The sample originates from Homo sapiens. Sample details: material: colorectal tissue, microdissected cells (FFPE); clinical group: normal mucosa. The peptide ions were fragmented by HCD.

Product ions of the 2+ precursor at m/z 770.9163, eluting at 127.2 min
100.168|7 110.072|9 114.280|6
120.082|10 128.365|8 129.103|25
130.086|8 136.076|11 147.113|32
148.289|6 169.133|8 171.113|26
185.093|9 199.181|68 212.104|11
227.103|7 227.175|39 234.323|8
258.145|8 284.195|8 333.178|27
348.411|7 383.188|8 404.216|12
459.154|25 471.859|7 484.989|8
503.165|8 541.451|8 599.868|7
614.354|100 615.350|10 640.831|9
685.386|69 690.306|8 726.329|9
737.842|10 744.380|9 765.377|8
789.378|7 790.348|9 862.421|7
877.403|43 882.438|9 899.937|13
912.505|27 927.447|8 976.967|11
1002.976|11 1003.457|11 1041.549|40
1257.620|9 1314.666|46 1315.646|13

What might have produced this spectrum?
LLGSEENLAPLAGEK (high, 99%)

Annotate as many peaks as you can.
- y1-H2O, 129.103
- y1-NH3, 130.086
- y1, 147.113
- internal LG, 171.113
- a2, 199.181
- b2, 227.175
- y2-H2O, 258.145
- b3, 284.195
- y3, 333.178
- y4, 404.216
- y6, 614.354
- y7, 685.386
- b7-NH3, 726.329
- y9, 912.505
- y10, 1041.549
- y12, 1257.620
- y13, 1314.666

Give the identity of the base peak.
Ion y6 is the peak at m/z 614.354: the last 6 residues (PLAGEK), charge 1+.

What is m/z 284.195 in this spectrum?
m/z 284.195 is b3: the first 3 residues (LLG), charge 1+.

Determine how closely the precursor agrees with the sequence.
From the calculated m/z, 770.9145, an error of +2.3 ppm follows.

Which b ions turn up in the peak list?
b2 and b3.